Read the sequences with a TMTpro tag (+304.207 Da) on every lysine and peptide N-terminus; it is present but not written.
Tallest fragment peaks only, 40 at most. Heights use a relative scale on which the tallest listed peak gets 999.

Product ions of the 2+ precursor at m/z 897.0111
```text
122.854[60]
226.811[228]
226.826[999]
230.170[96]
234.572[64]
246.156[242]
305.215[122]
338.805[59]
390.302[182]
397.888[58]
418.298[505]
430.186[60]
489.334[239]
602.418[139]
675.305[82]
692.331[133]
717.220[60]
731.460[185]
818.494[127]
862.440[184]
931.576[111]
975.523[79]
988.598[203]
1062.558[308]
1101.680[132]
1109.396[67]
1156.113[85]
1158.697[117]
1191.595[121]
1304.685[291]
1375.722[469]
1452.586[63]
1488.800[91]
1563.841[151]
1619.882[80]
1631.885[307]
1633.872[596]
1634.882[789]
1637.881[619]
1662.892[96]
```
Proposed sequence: LALESLGLGPYEAR (high, 99%)
PTMs: only the fixed ones; Chemical formula: C75[13C]7H134N18[15N]2O24; Error: +1.2 ppm; Intensity explained: 46%; Bond coverage: 10 of 13; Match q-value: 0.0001; Measured neutral mass: 1792.008 Da; Residues whose order the peaks leave open: P10-E12, A13-R14
Marked peaks:
```text
122.854[60] (?)
226.811[228] (?)
226.826[999] (?)
230.170[96] (?)
234.572[64] (?)
246.156[242] (y2)
305.215[122] (whole tag)
338.805[59] (?)
390.302[182] (a1)
397.888[58] (?)
418.298[505] (b1)
430.186[60] (?)
489.334[239] (b2)
602.418[139] (b3)
675.305[82] (y6-NH3)
692.331[133] (y6)
717.220[60] (?)
731.460[185] (b4)
818.494[127] (b5)
862.440[184] (y8)
931.576[111] (b6)
975.523[79] (y9)
988.598[203] (b7)
1062.558[308] (y10)
1101.680[132] (b8)
1109.396[67] (?)
1156.113[85] (?)
1158.697[117] (b9)
1191.595[121] (y11)
1304.685[291] (y12)
1375.722[469] (y13)
1452.586[63] (?)
1488.800[91] (?)
1563.841[151] (?)
1619.882[80] (?)
1631.885[307] (?)
1633.872[596] (?)
1634.882[789] (?)
1637.881[619] (?)
1662.892[96] (?)
```

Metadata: Protein digestion was performed with trypsin. Instrument of acquisition: Orbitrap Fusion Lumos.